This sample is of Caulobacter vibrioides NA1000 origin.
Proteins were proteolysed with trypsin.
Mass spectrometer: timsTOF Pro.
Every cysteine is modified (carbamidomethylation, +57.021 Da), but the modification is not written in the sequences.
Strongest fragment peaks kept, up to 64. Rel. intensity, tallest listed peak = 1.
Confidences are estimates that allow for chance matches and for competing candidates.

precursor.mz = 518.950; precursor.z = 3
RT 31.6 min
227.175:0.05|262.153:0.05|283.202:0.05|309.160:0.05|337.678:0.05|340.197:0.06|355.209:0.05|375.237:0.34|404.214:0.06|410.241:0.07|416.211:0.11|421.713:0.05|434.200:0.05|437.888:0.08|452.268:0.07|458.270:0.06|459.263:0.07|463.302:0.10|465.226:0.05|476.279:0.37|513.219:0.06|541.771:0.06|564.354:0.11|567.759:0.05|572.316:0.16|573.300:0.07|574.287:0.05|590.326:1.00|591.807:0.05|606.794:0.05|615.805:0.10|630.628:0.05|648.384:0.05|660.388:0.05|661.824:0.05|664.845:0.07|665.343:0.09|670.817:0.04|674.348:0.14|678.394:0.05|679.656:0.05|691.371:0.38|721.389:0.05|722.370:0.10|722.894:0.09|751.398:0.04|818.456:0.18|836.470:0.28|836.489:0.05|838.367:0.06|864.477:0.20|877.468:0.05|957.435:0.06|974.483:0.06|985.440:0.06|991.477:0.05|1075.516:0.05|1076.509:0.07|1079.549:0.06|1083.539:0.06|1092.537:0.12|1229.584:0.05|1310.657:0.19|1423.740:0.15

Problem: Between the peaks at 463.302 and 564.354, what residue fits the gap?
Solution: Gap 101.052: threonine (T), residue mass 101.048.

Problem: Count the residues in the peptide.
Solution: Number of residues: 13.

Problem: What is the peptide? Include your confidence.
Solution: IIVHTNWTNTISR (prob. 0.99)

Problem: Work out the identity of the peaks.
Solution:
ion	m/z
y2	262.153
y3	375.237
y4	476.279
y5	590.326
y6	691.371
y7	877.468
y8	991.477
y9	1092.537
y10	1229.584
y11^2+	664.845
y12^2+	721.389
b2	227.175
b4	463.302
b5	564.354
b6	678.394
b7	864.477
b9	1079.549
y4-H2O	458.270
y4-NH3	459.263
y5-H2O	572.316
y5-NH3	573.300
y6-NH3	674.348
y6-NH3^2+	337.678
y8-NH3	974.483
y9-NH3	1075.516
y10-NH3^2+	606.794
y11-H2O	1310.657
y12-H2O	1423.740
b6-H2O	660.388
int(NTIS)	416.211
y11^2+ 13C	665.343

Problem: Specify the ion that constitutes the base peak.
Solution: It is y5 at m/z 590.326: the last 5 residues (NTISR), charge 1+.

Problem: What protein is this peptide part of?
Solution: site-specific DNA-methyltransferase (adenine-specific) (CCNA_00869, A0A0H3C6H9), residues 110 to 122.

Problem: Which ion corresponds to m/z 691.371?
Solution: At m/z 691.371 the ion is y6, which denotes the last 6 residues (TNTISR), charge 1+.

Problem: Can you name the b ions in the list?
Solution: b2, b4, b5, b6, b7 and b9.